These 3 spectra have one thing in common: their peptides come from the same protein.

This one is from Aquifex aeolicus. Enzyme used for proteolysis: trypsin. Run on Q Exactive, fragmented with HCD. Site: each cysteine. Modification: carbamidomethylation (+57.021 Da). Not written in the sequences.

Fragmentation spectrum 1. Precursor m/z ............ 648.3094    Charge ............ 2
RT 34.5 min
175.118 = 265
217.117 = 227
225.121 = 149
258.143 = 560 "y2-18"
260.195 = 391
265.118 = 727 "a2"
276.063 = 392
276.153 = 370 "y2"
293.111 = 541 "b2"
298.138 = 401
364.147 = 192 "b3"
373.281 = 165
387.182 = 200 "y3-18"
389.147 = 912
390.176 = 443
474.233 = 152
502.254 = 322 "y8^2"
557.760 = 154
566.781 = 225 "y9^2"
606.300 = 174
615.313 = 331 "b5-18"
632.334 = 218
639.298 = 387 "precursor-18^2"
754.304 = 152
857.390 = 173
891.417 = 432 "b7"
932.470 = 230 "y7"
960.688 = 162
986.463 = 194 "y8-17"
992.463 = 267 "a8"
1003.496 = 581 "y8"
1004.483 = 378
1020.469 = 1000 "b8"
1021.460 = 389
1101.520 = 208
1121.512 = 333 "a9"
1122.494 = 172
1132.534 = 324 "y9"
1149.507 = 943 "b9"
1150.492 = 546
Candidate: YEALREEEEK
Reliability: 0.99

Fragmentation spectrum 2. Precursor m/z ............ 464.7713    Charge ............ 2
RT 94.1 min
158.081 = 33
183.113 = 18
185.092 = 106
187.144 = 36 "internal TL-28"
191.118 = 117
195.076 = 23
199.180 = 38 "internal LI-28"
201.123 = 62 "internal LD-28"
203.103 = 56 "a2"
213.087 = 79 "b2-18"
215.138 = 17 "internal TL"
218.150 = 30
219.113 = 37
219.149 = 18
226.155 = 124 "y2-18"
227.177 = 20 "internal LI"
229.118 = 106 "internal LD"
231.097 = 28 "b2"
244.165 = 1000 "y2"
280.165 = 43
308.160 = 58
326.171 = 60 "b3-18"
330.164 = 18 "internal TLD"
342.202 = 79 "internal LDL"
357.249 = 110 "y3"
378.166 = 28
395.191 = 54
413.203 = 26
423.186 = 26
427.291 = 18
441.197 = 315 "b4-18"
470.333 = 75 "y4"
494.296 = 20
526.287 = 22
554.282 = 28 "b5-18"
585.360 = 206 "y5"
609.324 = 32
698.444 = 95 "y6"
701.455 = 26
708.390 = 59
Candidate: ETLDLIPK
Reliability: 0.99

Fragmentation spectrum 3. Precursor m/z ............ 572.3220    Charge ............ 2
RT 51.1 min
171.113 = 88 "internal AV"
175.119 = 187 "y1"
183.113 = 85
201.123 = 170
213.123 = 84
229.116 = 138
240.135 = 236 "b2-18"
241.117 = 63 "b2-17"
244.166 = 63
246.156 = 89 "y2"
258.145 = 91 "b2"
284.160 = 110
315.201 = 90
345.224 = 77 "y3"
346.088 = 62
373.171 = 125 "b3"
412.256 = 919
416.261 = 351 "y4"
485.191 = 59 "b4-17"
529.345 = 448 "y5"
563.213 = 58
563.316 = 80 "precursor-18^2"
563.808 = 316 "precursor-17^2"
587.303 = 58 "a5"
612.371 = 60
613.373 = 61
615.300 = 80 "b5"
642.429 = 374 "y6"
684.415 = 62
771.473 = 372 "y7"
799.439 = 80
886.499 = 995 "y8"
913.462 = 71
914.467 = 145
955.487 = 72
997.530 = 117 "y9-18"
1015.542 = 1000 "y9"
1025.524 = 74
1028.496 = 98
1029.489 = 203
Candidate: KEDELIAVAR
Reliability: 0.99
Likely also present: IDDDASIPPAK, 2+, precursor 571.29. Ions: 229.116 (b2), 315.201 (y3), 412.256 (y4), 612.371 (y6), 913.462 (y9), 1028.496 (y10)

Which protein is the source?
Uncharacterized protein aq_1476 (aq_1476, O67453).

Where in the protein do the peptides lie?
ETLDLIPK (30-37), KEDELIAVAR (56-65), YEALREEEEK (125-134).

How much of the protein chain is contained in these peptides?
28 of 180 residues covered (16%).